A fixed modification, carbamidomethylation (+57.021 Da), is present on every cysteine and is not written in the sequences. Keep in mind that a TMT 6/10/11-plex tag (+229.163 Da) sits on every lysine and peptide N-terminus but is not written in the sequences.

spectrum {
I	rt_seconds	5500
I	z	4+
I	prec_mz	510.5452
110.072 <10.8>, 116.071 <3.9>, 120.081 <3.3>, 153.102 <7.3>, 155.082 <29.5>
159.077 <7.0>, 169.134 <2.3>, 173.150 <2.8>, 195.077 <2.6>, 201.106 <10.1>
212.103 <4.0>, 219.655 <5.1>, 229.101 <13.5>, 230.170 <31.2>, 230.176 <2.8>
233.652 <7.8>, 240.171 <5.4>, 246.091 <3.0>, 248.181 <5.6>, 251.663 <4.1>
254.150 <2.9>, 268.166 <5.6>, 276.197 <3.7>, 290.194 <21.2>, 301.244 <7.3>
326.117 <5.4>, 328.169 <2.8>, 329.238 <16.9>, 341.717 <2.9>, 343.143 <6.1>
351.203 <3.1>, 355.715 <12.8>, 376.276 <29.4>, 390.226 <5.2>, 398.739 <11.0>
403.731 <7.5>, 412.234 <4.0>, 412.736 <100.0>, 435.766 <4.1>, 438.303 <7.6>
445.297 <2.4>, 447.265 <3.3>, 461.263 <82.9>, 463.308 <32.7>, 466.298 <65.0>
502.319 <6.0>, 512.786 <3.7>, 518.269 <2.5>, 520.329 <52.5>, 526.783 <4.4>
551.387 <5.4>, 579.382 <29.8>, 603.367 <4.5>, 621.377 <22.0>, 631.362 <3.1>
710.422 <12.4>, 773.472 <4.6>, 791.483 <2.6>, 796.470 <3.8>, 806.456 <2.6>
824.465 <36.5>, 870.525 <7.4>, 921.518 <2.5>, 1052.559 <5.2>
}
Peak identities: y1 at 376.276; y2 at 463.308; y3 at 520.329; y4 at 621.377; y6 at 791.483; b1 at 329.238; b2 at 466.298; b2^2 at 233.652; b3 at 579.382; b3^2 at 290.194; b4 at 710.422; b4^2 at 355.715; b5 at 824.465; b5^2 at 412.736; b6 at 921.518; b6^2 at 461.263; b7 at 1052.559; b7^2 at 526.783; y2-H2O at 445.297; y3-H2O at 502.319; y3-H2O^2 at 251.663; y4-H2O at 603.367; y6-H2O at 773.472; y7-H2O at 870.525; y7-H2O^2 at 435.766; b5-H2O at 806.456; b5-H2O^2 at 403.731; b7-NH3^2 at 518.269; a1 at 301.244; a2 at 438.303; a3 at 551.387; a5 at 796.470; internal PG at 155.082; internal TG at 159.077; internal PM-CO at 201.106; internal NP at 212.103; internal PM at 229.101; internal MN at 246.091; internal VPG at 254.150; internal PGL at 268.166; internal PMV at 328.169; internal MNP at 343.143; imm H at 110.072; tag ion at 230.170
Ranked matches:
1) VHLMNPMVPGLTGSK (prob. 0.99)
Modifications: only the fixed ones
Chemical formula: C85[13C]8H157N21[15N]2O23S2
Calculated mass: 2038.1473 Da
Error: +2.1 ppm
Backbone bonds with an ion: 12 of 14
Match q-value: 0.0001
Species: Homo sapiens
Measured neutral mass: 2038.152 Da
Residues whose order the peaks leave open: V8-P9, G10-L11

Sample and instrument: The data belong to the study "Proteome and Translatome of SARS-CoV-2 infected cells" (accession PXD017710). Biological source: Homo sapiens. Conditions of this sample: run type: fraction series; material: cells; fraction: 8. The digestion used trypsin. Fragmentation was carried out by HCD, with Q Exactive HF as the instrument.